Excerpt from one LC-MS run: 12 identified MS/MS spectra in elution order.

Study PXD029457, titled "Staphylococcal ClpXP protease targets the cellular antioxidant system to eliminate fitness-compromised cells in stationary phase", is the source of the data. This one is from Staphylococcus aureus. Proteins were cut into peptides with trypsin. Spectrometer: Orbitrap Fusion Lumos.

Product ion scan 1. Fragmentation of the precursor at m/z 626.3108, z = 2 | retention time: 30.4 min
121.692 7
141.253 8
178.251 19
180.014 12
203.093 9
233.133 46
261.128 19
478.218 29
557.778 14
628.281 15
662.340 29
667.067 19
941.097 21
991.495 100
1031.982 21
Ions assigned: 478.22 = y4, 662.34 = y6, 991.50 = y9, 261.13 = b2, 233.13 = a2
Rank 1: M(ox)LSEIAISDEK (confidence 90%)
Chemical formula: C52H90N12O21S

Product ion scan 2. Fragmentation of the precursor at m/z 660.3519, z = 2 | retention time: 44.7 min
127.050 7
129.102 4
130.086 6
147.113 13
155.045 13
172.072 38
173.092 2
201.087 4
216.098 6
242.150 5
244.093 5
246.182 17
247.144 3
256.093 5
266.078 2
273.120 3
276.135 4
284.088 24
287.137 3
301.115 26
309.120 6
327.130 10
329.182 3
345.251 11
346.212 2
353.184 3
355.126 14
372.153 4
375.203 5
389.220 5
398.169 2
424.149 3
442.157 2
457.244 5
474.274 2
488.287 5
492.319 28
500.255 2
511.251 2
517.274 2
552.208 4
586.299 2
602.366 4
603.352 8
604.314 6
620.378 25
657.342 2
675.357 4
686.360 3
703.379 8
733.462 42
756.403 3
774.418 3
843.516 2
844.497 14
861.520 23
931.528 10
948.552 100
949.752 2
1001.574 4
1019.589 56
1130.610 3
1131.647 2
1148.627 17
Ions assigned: 147.11 = y1, 246.18 = y2, 345.25 = y3, 492.32 = y4, 620.38 = y5, 733.46 = y6, 861.52 = y7, 948.55 = y8, 1019.59 = y9, 1148.63 = y10, 172.07 = b2, 301.12 = b3, 372.15 = b4, 129.10 = y1-H2O, 130.09 = y1-NH3, 603.35 = y5-NH3, 844.50 = y7-NH3, 931.53 = y8-NH3, 1001.57 = y9-H2O, 155.05 = b2-NH3, 284.09 = b3-NH3, 355.13 = b4-NH3, 442.16 = b5-NH3, 273.12 = a3, 173.09 = int(EA-CO), 201.09 = int(EA), 216.10 = int(SQ), 242.15 = int(QL), 244.09 = int(NE), 247.14 = int(FV), 276.14 = int(QF), 287.14 = int(ASQ), 329.18 = int(SQL), 346.21 = int(FVV), 375.20 = int(QFV), 389.22 = int(LQF), 457.24 = int(SQLQ), 474.27 = int(QFVV), 488.29 = int(LQFV), 517.27 = int(QLQF)
Rank 1: GNEASQLQFVVK (confidence 99%)
Chemical formula: C58H94N16O19

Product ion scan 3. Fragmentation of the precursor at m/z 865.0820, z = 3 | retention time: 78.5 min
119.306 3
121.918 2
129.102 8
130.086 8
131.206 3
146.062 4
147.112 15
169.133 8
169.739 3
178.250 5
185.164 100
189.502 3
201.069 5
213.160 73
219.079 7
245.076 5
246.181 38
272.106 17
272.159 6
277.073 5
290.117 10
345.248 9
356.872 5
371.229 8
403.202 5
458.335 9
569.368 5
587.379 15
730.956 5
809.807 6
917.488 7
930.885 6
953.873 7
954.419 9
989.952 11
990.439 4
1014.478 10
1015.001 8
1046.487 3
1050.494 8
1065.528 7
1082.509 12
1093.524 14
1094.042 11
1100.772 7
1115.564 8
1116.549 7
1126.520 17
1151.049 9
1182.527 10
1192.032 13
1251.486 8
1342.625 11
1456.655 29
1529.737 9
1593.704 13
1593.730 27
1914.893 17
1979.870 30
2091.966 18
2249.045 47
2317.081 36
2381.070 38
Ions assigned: 147.11 = y1, 246.18 = y2, 345.25 = y3, 458.34 = y4, 587.38 = y5, 917.49 = y8, 1342.63 = y11, 1456.66 = y12, 1593.73 = y13, 954.42 = y16++, 989.95 = y17++, 2091.97 = y18, 1046.49 = y18++, 2381.07 = y21, 213.16 = b2, 129.10 = y1-H2O, 130.09 = y1-NH3, 569.37 = y5-H2O, 1115.56 = y10-CH4SO, 1914.89 = y17-CH4SO, 2317.08 = y21-CH4SO, 1182.53 = y21-NH3++, 185.16 = a2, 201.07 = int(MS-H2O), 219.08 = int(MS), 245.08 = int(DE), 272.11 = int(MSA-H2O), 272.16 = int(SAL), 290.12 = int(MSA), 403.20 = int(LMSA)
Rank 1: VLMSALANAEHNYDM(ox)NTDELVVK (confidence 99%)
Chemical formula: C110H177N29O39S2

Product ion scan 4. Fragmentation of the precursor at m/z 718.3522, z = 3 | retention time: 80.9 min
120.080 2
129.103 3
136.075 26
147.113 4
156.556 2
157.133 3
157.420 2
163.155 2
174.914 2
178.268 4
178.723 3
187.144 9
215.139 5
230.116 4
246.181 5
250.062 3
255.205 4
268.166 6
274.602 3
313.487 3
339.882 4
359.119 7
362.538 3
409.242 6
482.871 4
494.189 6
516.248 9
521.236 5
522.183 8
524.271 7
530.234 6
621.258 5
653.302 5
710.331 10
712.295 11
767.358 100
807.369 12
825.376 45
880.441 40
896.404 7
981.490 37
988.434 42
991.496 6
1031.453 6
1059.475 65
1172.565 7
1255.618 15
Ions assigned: 147.11 = y1, 246.18 = y2, 409.24 = y3, 524.27 = y4, 710.33 = y6, 767.36 = y7, 880.44 = y8, 981.49 = y9, 230.12 = b2, 712.30 = b6, 825.38 = b7, 988.43 = b8, 1059.48 = b9, 530.23 = b9++, 1172.57 = b10, 129.10 = y1-H2O, 807.37 = b7-H2O, 521.24 = b9-H2O++, 187.14 = int(TI-CO), 215.14 = int(TI), 359.12 = int(GADD), 136.08 = imm(Y)
Rank 1: TQEHDTIYALTLGADDYVK (confidence 99%)
Chemical formula: C95H145N23O34

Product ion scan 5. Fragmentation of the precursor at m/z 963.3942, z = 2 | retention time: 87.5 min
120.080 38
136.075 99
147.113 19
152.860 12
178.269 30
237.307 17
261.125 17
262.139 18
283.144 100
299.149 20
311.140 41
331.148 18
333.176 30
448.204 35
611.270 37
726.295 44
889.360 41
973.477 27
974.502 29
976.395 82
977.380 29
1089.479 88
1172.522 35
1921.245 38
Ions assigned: 147.11 = y1, 262.14 = y2, 333.18 = y3, 448.20 = y4, 611.27 = y5, 726.30 = y6, 889.36 = y7, 976.40 = y8, 1089.48 = y9, 311.14 = b2, 1172.52 = y10-CH4SO, 283.14 = a2, 261.13 = int(M(ox)L), 120.08 = imm(F), 136.08 = imm(Y)
Rank 1: YFTDYM(ox)LSYDYDADK (confidence 99%)
Chemical formula: C88H116N16O31S

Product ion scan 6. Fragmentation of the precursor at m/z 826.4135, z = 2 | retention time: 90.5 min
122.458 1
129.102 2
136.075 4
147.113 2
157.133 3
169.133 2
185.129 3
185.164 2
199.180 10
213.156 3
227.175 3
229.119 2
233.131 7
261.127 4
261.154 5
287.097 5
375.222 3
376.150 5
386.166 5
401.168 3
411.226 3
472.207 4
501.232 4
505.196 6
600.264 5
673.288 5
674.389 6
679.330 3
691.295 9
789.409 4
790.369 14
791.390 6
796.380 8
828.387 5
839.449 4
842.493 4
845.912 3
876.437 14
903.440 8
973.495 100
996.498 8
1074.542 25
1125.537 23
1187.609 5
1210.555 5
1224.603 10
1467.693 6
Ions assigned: 147.11 = y1, 261.15 = y2, 796.38 = y7, 996.50 = y9, 1125.54 = y10, 1224.60 = y11, 1467.69 = y14, 185.13 = b2, 129.10 = y1-H2O, 157.13 = a2, 136.08 = imm(Y)
Rank 1: ALGDAVESIYDASVNK (confidence 90%)
Chemical formula: C71H114N18O27

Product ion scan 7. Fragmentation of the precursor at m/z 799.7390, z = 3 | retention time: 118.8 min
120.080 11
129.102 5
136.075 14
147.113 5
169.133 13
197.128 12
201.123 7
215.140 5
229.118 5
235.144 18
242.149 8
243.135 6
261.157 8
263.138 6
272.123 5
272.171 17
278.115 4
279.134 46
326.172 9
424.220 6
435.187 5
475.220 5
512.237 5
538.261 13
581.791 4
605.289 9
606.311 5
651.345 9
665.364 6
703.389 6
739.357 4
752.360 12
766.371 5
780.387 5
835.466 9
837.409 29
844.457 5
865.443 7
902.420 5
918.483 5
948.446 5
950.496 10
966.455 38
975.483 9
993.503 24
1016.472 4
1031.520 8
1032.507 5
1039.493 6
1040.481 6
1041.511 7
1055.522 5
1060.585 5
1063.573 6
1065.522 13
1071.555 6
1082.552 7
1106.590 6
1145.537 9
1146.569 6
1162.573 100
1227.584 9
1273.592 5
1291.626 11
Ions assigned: 147.11 = y1, 261.16 = y2, 424.22 = y3, 538.26 = y4, 651.35 = y5, 326.17 = y5++, 780.39 = y6, 837.41 = y7, 966.46 = y8, 1065.52 = y9, 1162.57 = y10, 581.79 = y10++, 1291.63 = y11, 263.14 = b2, 435.19 = b4, 605.29 = b6, 752.36 = b7, 865.44 = b8, 993.50 = b9, 1106.59 = b10, 129.10 = y1-H2O, 948.45 = y8-H2O, 475.22 = y8-NH3++, 1145.54 = y10-NH3, 1273.59 = y11-H2O, 975.48 = b9-H2O, 235.14 = a2, 169.13 = int(PV-CO), 197.13 = int(PV), 201.12 = int(VE-CO), 215.14 = int(IE-CO), 229.12 = int(VE), 242.15 = int(LQ), 243.14 = int(IE), 272.12 = int(VGD), 278.12 = int(NY), 512.24 = int(PVEGE), 120.08 = imm(F), 136.08 = imm(Y)
Rank 1: YVGDVAFLQIEPVEGELNYNK (confidence 99%)
Chemical formula: C110H165N25O35

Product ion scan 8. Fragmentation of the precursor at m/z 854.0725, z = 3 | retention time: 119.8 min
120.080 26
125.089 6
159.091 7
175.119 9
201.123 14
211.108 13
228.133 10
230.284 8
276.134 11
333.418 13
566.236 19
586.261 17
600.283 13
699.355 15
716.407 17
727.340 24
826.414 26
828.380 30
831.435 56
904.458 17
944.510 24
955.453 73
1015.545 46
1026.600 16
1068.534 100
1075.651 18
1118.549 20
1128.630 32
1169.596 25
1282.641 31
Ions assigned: 175.12 = y1, 727.34 = y5, 826.41 = y6, 955.45 = y7, 1068.53 = y8, 1282.64 = y10, 566.24 = b5, 201.12 = int(LS), 120.08 = imm(F)
Rank 1: M(ox)TIGM(ox)PGLSETQDVIEVEFFER (confidence 90%)
Chemical formula: C111H174N26O39S2

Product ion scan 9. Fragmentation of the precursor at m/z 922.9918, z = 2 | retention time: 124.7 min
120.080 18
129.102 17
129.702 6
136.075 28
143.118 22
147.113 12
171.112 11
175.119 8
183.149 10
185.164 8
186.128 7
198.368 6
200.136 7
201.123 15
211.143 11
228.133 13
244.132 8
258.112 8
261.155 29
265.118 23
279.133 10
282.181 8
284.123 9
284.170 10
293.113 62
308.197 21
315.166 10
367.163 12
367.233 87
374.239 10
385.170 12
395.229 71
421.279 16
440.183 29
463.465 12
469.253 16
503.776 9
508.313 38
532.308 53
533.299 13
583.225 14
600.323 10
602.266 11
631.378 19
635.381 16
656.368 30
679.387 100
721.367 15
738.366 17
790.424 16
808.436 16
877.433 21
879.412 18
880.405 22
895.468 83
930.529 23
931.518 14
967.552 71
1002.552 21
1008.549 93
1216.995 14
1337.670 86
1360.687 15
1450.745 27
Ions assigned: 147.11 = y1, 284.17 = y2, 469.25 = y5, 679.39 = y7, 808.44 = y8, 895.47 = y9, 1008.55 = y10, 1337.67 = y13, 1450.75 = y14, 395.23 = b4, 508.31 = b5, 738.37 = b7, 129.10 = y1-H2O, 790.42 = y8-H2O, 265.12 = b3-NH3, 367.23 = a4, 228.13 = int(LGG)
Rank 1: (pyro)-QLGIIDDVISEPLGGAHK (confidence 99%)
Chemical formula: C82H133N21O27
Probably mixed in: YEFIGGLSPLAGTTDDQADALVSALNK/3 at m/z 922.80, with 261.16 = y2, 293.11 = b2, 374.24 = y3, 440.18 = b3, 532.31 = y5, 631.38 = y6, 930.53 = y9

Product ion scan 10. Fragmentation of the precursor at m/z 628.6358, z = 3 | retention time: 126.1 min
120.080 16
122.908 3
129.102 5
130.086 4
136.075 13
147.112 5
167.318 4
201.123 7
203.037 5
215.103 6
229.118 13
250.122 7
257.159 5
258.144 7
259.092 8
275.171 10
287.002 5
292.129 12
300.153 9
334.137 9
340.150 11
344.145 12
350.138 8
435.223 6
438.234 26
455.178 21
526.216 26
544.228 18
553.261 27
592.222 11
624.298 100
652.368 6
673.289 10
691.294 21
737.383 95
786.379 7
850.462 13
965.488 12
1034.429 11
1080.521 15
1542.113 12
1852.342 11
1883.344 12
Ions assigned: 147.11 = y1, 275.17 = y2, 438.23 = y3, 553.26 = y4, 624.30 = y5, 737.38 = y6, 850.46 = y7, 965.49 = y8, 1080.52 = y9, 259.09 = b2, 544.23 = b5, 691.29 = b6, 1034.43 = b9, 129.10 = y1-H2O, 130.09 = y1-NH3, 257.16 = y2-H2O, 258.14 = y2-NH3, 340.15 = b3-H2O, 455.18 = b4-H2O, 526.22 = b5-H2O, 673.29 = b6-H2O, 201.12 = int(EV-CO), 215.10 = int(VD), 229.12 = int(EV), 292.13 = int(YQ), 300.15 = int(IAD), 334.14 = int(DAF), 344.15 = int(EVD), 120.08 = imm(F), 136.08 = imm(Y)
Rank 1: EEVDAFLDDIIADYQK (confidence 99%)
Chemical formula: C84H126N18O31

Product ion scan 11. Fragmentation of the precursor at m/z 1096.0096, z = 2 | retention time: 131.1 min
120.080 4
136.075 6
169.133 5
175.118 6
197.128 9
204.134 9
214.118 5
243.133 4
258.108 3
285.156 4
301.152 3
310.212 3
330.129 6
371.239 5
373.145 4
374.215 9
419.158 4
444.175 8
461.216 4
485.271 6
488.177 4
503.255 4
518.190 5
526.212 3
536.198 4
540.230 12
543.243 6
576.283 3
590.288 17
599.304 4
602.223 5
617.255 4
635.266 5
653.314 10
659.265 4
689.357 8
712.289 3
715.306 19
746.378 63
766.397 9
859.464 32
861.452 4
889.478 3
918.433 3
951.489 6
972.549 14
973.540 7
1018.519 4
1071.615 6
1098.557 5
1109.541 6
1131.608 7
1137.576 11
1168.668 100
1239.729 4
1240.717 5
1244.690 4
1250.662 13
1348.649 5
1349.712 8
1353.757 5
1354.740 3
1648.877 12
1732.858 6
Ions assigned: 204.13 = y2, 951.49 = y9, 1098.56 = y10, 1348.65 = y12, 488.18 = b4, 602.22 = b5, 715.31 = b6, 485.27 = y5-NH3, 120.08 = imm(F), 136.08 = imm(Y)
Rank 1: (pyro)-QFNDNLQSYFSNFTQAVGK (confidence 90%)
Chemical formula: C99H139N25O32

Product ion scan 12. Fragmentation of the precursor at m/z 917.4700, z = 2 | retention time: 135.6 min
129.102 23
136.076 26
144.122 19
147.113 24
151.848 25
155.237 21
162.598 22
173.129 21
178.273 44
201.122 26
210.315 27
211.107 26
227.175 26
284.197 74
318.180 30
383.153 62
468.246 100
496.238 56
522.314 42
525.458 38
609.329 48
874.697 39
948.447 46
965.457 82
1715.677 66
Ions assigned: 147.11 = y1, 965.46 = y9, 211.11 = b2, 383.15 = b4, 496.24 = b5, 609.33 = b6, 129.10 = y1-H2O, 468.25 = a5, 284.20 = int(GII), 318.18 = int(FLG)
Rank 1: (pyro)-QVDGIIFLGGTITEEMK (confidence 90%)
Chemical formula: C82H132N18O27S